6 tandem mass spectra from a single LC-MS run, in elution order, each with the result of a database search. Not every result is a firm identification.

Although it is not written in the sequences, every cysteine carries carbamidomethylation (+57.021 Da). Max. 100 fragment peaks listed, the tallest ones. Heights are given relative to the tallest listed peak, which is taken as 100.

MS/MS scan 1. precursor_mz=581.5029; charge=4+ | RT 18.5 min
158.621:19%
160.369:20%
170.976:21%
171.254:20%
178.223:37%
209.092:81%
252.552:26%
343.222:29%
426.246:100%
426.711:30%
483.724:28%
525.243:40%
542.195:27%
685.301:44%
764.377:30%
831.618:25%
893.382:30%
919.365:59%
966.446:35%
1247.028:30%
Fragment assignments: b2-H2O at 209.092 | y4 at 426.246 | y10++ at 483.724 | y11-H2O++ at 525.243 | y8 at 764.377 | y10 at 966.446
Interpretation: EPDSGSHSRQ(deam)SSTDSSGGHPGPR
Certainty: possible, 55%
Measured neutral mass: 2321.982 Da

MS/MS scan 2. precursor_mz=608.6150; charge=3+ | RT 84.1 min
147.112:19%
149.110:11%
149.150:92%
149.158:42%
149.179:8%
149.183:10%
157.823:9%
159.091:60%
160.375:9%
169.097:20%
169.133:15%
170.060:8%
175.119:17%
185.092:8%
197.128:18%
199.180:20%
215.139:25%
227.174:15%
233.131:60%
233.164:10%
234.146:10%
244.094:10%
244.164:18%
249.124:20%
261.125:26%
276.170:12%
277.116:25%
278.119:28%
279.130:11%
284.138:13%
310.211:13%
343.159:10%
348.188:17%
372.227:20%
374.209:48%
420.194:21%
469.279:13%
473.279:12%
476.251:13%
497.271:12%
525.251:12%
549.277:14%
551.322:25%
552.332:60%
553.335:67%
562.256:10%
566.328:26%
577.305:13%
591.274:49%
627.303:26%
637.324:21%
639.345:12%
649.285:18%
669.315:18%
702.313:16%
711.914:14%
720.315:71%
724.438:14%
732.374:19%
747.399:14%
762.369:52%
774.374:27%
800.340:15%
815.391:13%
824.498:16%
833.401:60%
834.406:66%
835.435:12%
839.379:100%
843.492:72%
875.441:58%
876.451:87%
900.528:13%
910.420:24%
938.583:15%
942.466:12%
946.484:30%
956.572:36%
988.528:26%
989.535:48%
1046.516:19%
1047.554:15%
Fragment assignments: imm. W at 159.091 | b2 at 169.097 | y1 at 175.119 | y6++ at 420.194 | y4 at 627.303 | y11++ at 669.315 | b7 at 800.340 | y6 at 839.379 | y7 at 910.420
Interpretation: APWMAENLAPDHWER at M+1
Certainty: probable, 90%
Modifications: none
Source protein: Major histocompatibility complex class I-related protein 1 (MR1, Q95460)
Organism: Homo sapiens
Measured neutral mass: 1822.823 Da (M+1 peak)
Residues whose order the peaks leave open: A1-P2, W3-M4, A5-N7, P10-D11, H12-E14

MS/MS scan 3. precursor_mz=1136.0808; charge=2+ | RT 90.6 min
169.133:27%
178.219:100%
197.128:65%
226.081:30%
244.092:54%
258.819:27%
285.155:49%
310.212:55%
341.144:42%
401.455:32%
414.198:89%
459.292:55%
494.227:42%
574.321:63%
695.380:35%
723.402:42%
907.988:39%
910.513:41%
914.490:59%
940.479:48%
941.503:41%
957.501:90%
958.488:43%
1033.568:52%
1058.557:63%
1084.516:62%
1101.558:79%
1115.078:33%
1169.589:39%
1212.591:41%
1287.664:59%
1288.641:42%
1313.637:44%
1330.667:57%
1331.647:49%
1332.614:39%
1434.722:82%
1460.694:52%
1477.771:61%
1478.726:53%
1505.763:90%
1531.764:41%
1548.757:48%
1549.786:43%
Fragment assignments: int PV-CO at 169.133 | int PV at 197.128 | int NE-H2O at 226.081 | int NE at 244.092 | b3 at 285.155 | int PVL at 310.212 | int NEP at 341.144 | b4 at 414.198 | y4 at 459.292 | b5-NH3 at 494.227 | y5 at 574.321 | b7 at 723.402 | y8-NH3 at 940.479 | b9 at 941.503 | y8 at 957.501 | y10-NH3 at 1084.516 | y10 at 1101.558 | y11-NH3 at 1212.591 | y12-NH3 at 1313.637 | y12 at 1330.667 | y13-NH3 at 1460.694 | y14-NH3 at 1531.764 | y14 at 1548.757
Interpretation: VANEPVLAFTQGSPER(cit)DALQK
Certainty: possible, 40%
Measured neutral mass: 2270.147 Da

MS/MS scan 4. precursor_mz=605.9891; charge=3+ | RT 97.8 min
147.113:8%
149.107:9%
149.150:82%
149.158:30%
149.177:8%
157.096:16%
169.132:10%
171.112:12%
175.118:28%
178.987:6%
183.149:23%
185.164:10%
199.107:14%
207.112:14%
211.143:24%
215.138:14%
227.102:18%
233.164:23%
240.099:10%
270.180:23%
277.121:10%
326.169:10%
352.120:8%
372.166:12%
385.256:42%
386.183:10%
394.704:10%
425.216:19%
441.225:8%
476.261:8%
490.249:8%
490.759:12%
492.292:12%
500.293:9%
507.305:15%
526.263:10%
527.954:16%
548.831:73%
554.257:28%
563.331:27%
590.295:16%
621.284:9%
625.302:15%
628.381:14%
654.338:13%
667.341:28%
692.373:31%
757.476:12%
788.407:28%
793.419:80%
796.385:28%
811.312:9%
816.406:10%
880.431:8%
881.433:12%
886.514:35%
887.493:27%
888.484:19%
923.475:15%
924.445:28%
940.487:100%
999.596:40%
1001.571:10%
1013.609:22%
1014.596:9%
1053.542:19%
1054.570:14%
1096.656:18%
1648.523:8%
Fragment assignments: y1 at 175.118 | a2 at 207.112 | b3 at 372.166 | y3 at 385.256 | y6++ at 394.704 | y13+++ at 527.954 | y5 at 628.381 | y6 at 788.407 | b7 at 816.406 | y7 at 887.493
Interpretation: SFHFTPVLVCKDPIR
Certainty: probable, 85%
Modifications: only the fixed ones
Source protein: ADP-dependent glucokinase (ADPGK, Q9BRR6)
Organism: Homo sapiens
Measured neutral mass: 1814.945 Da
Peptide ends: one end was not made by the enzyme
Residues whose order the peaks leave open: S1-F2, F4-V7, K11-D12, P13-I14

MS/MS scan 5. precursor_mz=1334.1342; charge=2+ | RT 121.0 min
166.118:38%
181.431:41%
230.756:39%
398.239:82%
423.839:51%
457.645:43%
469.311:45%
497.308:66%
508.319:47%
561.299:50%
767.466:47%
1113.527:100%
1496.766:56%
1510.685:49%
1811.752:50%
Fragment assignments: b4 at 398.239 | a5 at 469.311 | b5 at 497.308 | y4 at 508.319 | y9 at 1113.527 | y12 at 1510.685 | y15 at 1811.752
Interpretation: ALVNVYPVGEDYYACTETNFITK
Certainty: probable, 90%
Modifications: only the fixed ones
Source protein: Retinoid isomerohydrolase (RPE65, Q16518)
Organism: Homo sapiens
Measured neutral mass: 2666.254 Da
Peptide ends: one end was not made by the enzyme
Residues whose order the peaks leave open: A1-N4, Y6-V8, G9-D11, Y12-A14, C15-N19, F20-K23

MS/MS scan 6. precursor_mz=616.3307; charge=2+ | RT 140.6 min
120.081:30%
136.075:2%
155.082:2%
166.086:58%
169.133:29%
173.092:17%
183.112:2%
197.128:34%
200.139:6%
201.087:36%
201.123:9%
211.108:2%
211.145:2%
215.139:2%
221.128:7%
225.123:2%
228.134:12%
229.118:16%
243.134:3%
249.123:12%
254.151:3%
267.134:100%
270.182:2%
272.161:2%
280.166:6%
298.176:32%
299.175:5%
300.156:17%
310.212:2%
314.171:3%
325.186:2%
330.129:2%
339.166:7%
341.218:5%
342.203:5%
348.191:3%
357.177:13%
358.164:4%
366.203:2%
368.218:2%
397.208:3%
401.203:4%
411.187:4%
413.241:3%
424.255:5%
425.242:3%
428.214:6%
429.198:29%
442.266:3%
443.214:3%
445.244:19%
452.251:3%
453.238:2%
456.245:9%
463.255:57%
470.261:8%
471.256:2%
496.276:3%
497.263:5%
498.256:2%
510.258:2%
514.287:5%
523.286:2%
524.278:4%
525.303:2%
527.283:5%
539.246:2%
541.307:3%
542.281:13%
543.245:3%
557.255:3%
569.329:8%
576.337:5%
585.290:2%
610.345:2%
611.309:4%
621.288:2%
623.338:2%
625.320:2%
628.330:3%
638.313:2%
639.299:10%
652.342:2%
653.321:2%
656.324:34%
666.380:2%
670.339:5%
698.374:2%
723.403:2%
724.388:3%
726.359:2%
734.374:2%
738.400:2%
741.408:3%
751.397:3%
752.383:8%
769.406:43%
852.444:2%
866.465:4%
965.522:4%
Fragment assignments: imm. F at 120.081 | y1 at 166.086 | int PV-CO at 169.133 | a2 at 173.092 | int VT-H2O at 183.112 | int PV at 197.128 | int IN-CO at 200.139 | b2 at 201.087 | int VT at 201.123 | int EV-H2O at 211.108 | int IP at 211.145 | int EI-CO at 215.139 | int EI-H2O at 225.123 | int IN at 228.134 | int EV at 229.118 | int EI at 243.134 | y2-H2O at 249.123 | y2 at 267.134 | a3 at 272.161 | int PVT-H2O at 280.166 | int PVT at 298.176 | b3 at 300.156 | int IPV at 310.212 | int NIP at 325.186 | int EIN-H2O at 339.166 | int INI at 341.218 | int VEI at 342.203 | y3-H2O at 348.191 | int EIN at 357.177 | int EVE at 358.164 | y3 at 366.203 | a4 at 401.203 | b4-H2O at 411.187 | int NIPV at 424.255 | b4 at 429.198 | y4-H2O at 445.244 | int VEIN at 456.245 | y4 at 463.255 | int EINI at 470.261 | a5 at 514.287 | b5 at 542.281 | y5 at 576.337 | a6 at 628.330 | b6-H2O at 638.313 | b6-NH3 at 639.299 | b6 at 656.324 | b7-H2O at 751.397 | b7-NH3 at 752.383 | b7 at 769.406 | b8 at 866.465 | b9 at 965.522
Interpretation: AEVEINIPVTF
Certainty: confident, 99%
Modifications: none
Source protein: Retinoid isomerohydrolase (RPE65, Q16518)
Organism: Homo sapiens
Measured neutral mass: 1230.647 Da
Peptide ends: one end was not made by the enzyme
Residues whose order the peaks leave open: A1-E2

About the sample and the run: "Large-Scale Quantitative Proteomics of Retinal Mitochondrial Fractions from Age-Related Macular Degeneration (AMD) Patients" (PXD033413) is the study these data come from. Sample organism: Homo sapiens. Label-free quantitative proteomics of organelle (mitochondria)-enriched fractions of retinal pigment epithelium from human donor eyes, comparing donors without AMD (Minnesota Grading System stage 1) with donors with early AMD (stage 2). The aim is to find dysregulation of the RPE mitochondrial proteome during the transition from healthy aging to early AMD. The sample was digested using trypsin. What were the spectra measured on? Orbitrap Fusion Lumos.